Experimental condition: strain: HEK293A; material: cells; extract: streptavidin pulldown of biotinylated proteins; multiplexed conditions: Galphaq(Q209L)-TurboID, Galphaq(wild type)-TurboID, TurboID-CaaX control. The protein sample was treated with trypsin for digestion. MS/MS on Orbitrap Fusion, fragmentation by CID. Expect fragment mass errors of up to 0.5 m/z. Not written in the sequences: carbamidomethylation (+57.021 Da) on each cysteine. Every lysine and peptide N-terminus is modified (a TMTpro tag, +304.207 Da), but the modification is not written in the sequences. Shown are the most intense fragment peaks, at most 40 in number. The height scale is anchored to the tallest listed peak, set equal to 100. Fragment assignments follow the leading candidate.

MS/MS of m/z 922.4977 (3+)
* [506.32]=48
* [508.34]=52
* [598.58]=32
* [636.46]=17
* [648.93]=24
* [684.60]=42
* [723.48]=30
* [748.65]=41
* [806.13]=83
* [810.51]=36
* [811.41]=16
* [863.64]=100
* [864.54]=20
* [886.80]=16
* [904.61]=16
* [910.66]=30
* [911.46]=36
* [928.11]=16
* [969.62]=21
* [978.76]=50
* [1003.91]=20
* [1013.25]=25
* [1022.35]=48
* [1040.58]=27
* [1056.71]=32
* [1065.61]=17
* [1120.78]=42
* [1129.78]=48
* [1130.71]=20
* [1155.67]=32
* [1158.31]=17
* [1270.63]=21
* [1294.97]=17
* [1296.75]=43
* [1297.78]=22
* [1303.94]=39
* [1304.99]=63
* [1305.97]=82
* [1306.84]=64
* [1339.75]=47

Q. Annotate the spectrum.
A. y2 +GK (508.34) | y3 +Q (636.46) | y4 +S (723.48) | y5 +S (810.51) | y6 +T (911.46) | y7 +E (1040.58) | y8 +D (1155.67) | y9 +D (1270.63) | b5++ (598.58) | b6 +T (1296.75) | b6++ (648.93) | b7++ +A (684.60) | b8++ +Q (748.65) | b9++ +D (806.13) | b10++ +D (863.64) | b11++ +E (928.11) | b12++ +T (978.76) | b13++ +S (1022.35) | b14++ +S (1065.61) | b15++ +Q (1129.78) | b16++ +G (1158.31) | b12-H2O++ (969.62) | b13-H2O++ (1013.25) | b14-H2O++ (1056.71) | b15-H2O++ (1120.78) | y5 isotope (811.41) | b6 isotope (1297.78)

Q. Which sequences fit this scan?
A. KETVETAQDDETSSQGK (99%)

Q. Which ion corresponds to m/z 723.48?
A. The peak at m/z 723.48 comes from y4, that is, the last 4 residues (SQGK), charge 1+.

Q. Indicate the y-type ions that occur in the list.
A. y2, y3, y4, y5, y6, y7, y8 and y9.

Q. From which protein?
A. Dedicator of cytokinesis protein 11 (DOCK11, Q5JSL3), residues 283 to 299.